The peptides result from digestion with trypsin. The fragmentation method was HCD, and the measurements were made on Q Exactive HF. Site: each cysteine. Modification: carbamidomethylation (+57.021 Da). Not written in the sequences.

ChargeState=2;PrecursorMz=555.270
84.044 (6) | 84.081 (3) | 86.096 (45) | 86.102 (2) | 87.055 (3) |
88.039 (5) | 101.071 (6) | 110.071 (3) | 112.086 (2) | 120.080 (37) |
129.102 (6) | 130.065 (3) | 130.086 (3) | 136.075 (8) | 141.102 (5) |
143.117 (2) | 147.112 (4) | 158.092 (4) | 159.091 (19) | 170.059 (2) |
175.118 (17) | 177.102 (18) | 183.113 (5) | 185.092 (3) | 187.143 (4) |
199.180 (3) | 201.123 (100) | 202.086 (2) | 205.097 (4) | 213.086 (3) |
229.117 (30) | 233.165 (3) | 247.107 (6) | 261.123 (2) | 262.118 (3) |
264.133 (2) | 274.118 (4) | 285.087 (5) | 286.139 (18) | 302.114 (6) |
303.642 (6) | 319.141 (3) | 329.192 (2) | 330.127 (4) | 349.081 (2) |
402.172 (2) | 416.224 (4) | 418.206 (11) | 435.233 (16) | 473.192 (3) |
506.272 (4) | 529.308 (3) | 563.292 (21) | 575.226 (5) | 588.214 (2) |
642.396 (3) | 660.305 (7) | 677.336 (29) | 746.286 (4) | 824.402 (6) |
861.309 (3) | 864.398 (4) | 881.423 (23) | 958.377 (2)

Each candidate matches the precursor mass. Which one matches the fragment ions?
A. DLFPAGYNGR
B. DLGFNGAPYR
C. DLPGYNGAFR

The answer is B. Tally of matched b and y ions: 3 for A, 9 for B and 4 for C.

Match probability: 99%
Fragment assignments: 201.123 (a2), 86.096 (imm. L/I), 120.080 (imm. F), 229.117 (b2), 677.336 (y6), 881.423 (y8), 563.292 (y5), 286.139 (b3), 177.102 (int. GF-CO), 175.118 (y1), 435.233 (y3), 418.206 (y3-NH3), 136.075 (imm. Y), 660.305 (y6-NH3), 824.402 (y7), 88.039 (a1), 864.398 (y8-NH3), 506.272 (y4), 158.092 (y1-NH3), 205.097 (int. GF), 87.055 (imm. N), 262.118 (int. FN), 319.141 (int. GFN), 261.123 (int. PY), 112.086 (imm. R-NH3)